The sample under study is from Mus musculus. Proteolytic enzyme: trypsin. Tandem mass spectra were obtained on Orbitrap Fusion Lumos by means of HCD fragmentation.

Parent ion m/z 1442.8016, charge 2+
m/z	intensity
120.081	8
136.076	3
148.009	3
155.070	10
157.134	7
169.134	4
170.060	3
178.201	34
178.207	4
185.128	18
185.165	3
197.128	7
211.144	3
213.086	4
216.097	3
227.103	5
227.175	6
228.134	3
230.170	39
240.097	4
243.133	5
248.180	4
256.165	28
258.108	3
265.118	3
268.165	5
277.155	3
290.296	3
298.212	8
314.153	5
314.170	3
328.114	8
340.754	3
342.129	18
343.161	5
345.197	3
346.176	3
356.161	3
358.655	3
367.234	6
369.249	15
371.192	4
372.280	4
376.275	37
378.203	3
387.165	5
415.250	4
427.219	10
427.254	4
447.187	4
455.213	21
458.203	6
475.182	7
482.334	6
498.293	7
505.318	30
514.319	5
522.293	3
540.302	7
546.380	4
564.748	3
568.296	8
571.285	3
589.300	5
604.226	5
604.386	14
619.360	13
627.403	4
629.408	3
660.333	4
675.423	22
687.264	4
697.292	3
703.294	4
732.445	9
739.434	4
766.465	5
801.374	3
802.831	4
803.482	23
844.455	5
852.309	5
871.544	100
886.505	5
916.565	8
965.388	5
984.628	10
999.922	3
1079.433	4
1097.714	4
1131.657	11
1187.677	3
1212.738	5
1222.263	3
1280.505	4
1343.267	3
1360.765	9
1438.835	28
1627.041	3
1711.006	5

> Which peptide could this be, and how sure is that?
AIALLEQFASMTGIPEDIIPVAVEK[TMT6plex] (firm, 99%)

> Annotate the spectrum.
120.081 immonium F
157.134 a2
169.134 internal PV-CO
185.128 b2
197.128 internal PV
211.144 internal IP
227.103 internal PE
227.175 internal LL
230.170 whole tag
240.097 internal EQ-H2O
243.133 internal LE
256.165 b3
258.108 internal EQ
268.165 internal GIP
298.212 internal IAL
342.129 internal PED
367.234 internal PVAV
369.249 b4
371.192 internal LEQ
376.275 y1
427.254 internal ALLE
455.213 internal IPED
482.334 b5
505.318 y2
568.296 internal PEDII
604.386 y3
675.423 y4
739.434 b7
871.544 y6
886.505 b8
984.628 y7
1097.714 y8
1212.738 y9
1438.835 y11

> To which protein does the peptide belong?
Carboxylesterase 1F (Ces1f, Q91WU0), residues 376 to 400.

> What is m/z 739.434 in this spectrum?
m/z 739.434 represents b7, namely the first 7 residues (AIALLEQ), charge 1+.